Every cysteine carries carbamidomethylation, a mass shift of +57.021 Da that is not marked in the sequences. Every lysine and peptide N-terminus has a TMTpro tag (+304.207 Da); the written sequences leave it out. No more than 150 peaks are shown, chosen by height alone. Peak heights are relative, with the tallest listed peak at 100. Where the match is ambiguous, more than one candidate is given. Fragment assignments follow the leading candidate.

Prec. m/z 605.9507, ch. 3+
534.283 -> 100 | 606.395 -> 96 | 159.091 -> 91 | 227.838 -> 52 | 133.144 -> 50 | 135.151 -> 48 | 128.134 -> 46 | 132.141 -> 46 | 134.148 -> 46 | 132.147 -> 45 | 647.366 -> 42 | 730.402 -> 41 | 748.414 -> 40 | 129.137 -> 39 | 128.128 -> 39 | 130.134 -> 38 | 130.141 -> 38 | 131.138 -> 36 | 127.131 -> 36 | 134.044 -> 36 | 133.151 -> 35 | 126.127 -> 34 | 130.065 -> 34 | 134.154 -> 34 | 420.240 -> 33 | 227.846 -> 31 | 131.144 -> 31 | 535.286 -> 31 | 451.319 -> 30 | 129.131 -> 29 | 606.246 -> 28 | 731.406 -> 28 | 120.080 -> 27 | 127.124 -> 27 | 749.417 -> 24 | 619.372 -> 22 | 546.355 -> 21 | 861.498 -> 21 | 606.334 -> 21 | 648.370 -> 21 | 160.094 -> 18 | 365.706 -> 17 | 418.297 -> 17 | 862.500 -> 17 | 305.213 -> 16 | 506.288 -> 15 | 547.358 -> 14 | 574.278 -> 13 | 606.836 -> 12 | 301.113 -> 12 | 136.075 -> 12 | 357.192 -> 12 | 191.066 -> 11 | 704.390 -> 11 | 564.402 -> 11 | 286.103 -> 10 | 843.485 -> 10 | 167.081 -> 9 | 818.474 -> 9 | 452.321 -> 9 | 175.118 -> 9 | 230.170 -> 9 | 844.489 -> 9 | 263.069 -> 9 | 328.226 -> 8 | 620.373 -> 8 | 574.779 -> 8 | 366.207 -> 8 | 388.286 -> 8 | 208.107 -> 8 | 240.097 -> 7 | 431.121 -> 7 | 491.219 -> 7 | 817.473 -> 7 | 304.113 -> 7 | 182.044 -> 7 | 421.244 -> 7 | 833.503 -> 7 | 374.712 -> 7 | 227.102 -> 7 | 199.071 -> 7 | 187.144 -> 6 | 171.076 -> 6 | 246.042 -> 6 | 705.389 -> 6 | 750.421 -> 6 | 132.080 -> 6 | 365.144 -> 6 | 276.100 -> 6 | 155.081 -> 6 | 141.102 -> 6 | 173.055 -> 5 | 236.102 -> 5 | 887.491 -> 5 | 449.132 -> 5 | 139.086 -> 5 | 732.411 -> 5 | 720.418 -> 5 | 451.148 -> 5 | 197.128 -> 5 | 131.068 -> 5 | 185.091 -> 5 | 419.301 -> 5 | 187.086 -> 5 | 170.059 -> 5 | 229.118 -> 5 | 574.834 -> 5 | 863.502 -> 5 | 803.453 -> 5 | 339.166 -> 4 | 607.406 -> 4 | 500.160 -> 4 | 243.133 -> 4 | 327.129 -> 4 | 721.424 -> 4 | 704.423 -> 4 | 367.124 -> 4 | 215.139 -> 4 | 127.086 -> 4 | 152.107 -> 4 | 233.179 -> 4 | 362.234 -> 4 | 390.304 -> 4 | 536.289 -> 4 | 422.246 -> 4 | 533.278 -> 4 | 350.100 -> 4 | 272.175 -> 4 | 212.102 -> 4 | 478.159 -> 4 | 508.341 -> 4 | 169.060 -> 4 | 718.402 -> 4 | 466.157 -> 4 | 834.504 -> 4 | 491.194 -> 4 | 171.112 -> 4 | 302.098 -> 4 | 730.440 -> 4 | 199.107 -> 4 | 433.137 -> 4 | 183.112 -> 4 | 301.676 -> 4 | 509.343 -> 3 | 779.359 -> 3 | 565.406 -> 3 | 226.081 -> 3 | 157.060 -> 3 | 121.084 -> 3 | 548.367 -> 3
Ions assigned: 191.066 is y2 +GD, 466.157 is y4 +M(+15.99)Q, 420.240 is b1 +D, 534.283 is b2 +N, 647.366 is b3 +L, 748.414 is b4 +T, 861.498 is b5 +L, 173.055 is y2-18, 301.113 is y3-18, 302.098 is y3-17, 449.132 is y4-17, 730.402 is b4-18, 843.485 is b5-18, 506.288 is a2, 619.372 is a3, 720.418 is a4, 833.503 is a5, 187.144 is int. LT-28, 197.128 is int. LT-18, 215.139 is int. LT, 263.069 is int. DM(+15.99), 276.100 is int. M(+15.99)Q, 286.103 is int. TSD-18, 304.113 is int. TSD, 350.100 is int. SDM(+15.99), 451.148 is int. TSDM(+15.99), 478.159 is int. SDM(+15.99)Q, 159.091 is imm. W, 305.213 is cleaved tag, 126.127 is reporter ion, 127.124 is reporter ion, 127.131 is reporter ion, 128.128 is reporter ion, 128.134 is reporter ion, 129.131 is reporter ion, 129.137 is reporter ion, 130.134 is reporter ion, 130.141 is reporter ion, 131.138 is reporter ion, 131.144 is reporter ion, 132.141 is reporter ion, 132.147 is reporter ion, 133.144 is reporter ion, 133.151 is reporter ion, 134.148 is reporter ion, 134.154 is reporter ion, 135.151 is reporter ion, 160.094 is imm. W iso1, 421.244 is b1 iso1, 422.246 is b1 iso2, 535.286 is b2 iso1, 536.289 is b2 iso2, 620.373 is a3 iso1, 648.370 is b3 iso1, 721.424 is a4 iso1, 731.406 is b4-18 iso1, 732.411 is b4-18 iso2, 749.417 is b4 iso1, 750.421 is b4 iso2, 834.504 is a5 iso1, 844.489 is b5-18 iso1, 862.500 is b5 iso1, 863.502 is b5 iso2
Rank 1: DNLTLWTSDM(+15.99)QGD (strong)
Protein match: 14-3-3 protein epsilon (YWHAE, P62258)
Protein positions: 226-238
Peptide ends: one end was not made by the enzyme

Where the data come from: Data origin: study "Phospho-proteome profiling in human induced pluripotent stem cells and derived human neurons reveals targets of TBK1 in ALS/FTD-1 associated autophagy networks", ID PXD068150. Derived from Homo sapiens. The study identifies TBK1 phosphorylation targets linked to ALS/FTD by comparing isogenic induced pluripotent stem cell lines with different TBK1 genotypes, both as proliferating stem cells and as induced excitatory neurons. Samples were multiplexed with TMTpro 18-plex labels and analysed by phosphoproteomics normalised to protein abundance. Proteolytic enzyme: trypsin. The fragmentation method was HCD.